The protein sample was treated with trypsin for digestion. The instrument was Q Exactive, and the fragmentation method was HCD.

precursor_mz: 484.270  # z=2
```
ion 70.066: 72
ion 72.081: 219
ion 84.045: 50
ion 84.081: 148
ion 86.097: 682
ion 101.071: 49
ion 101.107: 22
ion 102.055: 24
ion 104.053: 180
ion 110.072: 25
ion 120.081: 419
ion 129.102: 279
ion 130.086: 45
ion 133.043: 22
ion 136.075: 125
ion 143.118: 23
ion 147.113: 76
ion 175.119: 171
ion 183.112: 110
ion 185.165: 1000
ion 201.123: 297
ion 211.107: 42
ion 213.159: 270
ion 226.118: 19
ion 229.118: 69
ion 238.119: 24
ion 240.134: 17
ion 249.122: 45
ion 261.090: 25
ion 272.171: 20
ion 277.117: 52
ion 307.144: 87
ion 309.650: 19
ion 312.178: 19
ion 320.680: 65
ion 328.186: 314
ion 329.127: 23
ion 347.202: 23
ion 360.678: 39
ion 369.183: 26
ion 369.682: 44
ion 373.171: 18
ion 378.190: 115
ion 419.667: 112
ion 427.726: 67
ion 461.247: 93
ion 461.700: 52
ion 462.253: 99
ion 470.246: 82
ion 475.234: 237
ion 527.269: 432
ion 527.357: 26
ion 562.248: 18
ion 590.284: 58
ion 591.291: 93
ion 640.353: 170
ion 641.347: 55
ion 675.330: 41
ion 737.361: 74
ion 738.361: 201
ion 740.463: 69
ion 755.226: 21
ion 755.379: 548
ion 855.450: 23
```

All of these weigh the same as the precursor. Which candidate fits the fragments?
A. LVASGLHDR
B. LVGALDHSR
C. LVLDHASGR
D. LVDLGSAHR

The answer is LVDLGSAHR, option D. A count of matched b and y ions gives 5 for A, 5 for B, 6 for C and 11 for D.

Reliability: 0.99
Interpreted peaks: a2 = 185.165, immonium L/I = 86.097, y7 = 755.379, y5 = 527.269, b3 = 328.186, internal DL-CO = 201.123, b2 = 213.159, immonium V = 72.081, y1 = 175.119, y6 = 640.353, y7++ = 378.190, y4 = 470.246, y7-H2O = 737.361, internal DL = 229.118, y8++ = 427.726, y6++ = 320.680, y7-NH3++ = 369.682, immonium H = 110.072, y2 = 312.178, internal DLGS = 373.171